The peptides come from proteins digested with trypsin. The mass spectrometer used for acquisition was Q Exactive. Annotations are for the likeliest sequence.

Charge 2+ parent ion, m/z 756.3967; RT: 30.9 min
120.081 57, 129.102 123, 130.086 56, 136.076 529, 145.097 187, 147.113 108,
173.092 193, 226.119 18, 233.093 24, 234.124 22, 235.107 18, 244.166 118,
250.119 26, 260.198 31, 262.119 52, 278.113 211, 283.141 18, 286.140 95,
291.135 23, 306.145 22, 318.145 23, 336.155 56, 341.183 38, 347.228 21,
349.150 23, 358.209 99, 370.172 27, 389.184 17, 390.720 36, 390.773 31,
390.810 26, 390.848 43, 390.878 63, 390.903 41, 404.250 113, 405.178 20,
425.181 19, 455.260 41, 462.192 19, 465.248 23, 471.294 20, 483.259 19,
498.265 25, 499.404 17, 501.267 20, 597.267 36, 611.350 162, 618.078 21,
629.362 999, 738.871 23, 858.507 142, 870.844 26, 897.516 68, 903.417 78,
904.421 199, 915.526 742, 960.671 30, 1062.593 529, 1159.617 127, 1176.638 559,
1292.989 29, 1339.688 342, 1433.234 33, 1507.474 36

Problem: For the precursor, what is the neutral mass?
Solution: Using (m/z − 1.00728) × 2, the mass is 1510.779 Da.

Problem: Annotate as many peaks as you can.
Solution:
y1+ +K	147.11
y2+ +I	260.20
y3+ +S	347.23
y4+ +G	404.25
y6+ +PQ	629.36
y8+ +TK	858.51
y9+ +G	915.53
y10+ +F	1062.59
y11+ +N	1176.64
b2+ +TA	173.09
b3+ +Y	336.16
b5+ +NF	597.27
y1-H2O+	129.10
y1-NH3+	130.09
y6-H2O+	611.35
y9-H2O+	897.52
y11-NH3+	1159.62
b3-H2O+	318.15
a2+	145.10
int. PQ	226.12
int. NF-CO	234.12
int. AY	235.11
int. YN-CO	250.12
int. NF	262.12
int. YN	278.11
int. PQG	283.14
int. FGT	306.15
int. AYN	349.15
int. PQGS	370.17
int. YNF	425.18
int. TKPQ	455.26
int. PQGSI	483.26
immonium F	120.08
immonium Y	136.08

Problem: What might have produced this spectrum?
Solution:
  TAYNFGTKPQGSIK | 99%

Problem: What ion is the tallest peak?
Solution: The identity of the m/z 629.362 peak is y6+: the last 6 residues (PQGSIK), charge 1+.

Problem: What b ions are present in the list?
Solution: b2, b3 and b5.

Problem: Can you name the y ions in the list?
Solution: y1, y2, y3, y4, y6, y8, y9, y10 and y11.